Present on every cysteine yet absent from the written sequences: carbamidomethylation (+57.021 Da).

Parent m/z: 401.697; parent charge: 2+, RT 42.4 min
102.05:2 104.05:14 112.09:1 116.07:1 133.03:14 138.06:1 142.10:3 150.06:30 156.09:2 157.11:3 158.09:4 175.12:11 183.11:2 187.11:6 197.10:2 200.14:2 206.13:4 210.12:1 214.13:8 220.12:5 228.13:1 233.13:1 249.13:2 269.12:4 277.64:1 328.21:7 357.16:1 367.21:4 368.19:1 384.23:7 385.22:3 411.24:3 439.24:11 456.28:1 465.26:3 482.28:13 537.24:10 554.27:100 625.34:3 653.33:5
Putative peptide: RGPQDVM
Chance of being right: 0.90
Molecular formula: C32H55N11O11S; Calculated monoisotopic mass: 801.3803 Da; Matched intensity: 67%; Neutral mass: 801.379 Da; Cleavage: one end was not made by the enzyme
Peak labels:
104.05 → imm(M)
112.09 → imm(R-NH3)
150.06 → y1
197.10 → b2-NH3
214.13 → b2
220.12 → b4++
249.13 → y2
269.12 → b5-NH3++
277.64 → b5++
411.24 → a4
439.24 → b4
537.24 → b5-NH3
554.27 → b5
625.34 → a6
653.33 → b6

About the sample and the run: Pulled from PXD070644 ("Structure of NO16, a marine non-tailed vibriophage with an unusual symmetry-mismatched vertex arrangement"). The study's record names Vibrio anguillarum and Elsinorevirus NO16. Experimental condition: strain: NO16; material: purified virions; extract: S-Trap trypsin digestion; genome: MH730557. Proteolysis: trypsin. Instrument: Orbitrap Exploris 240, HCD.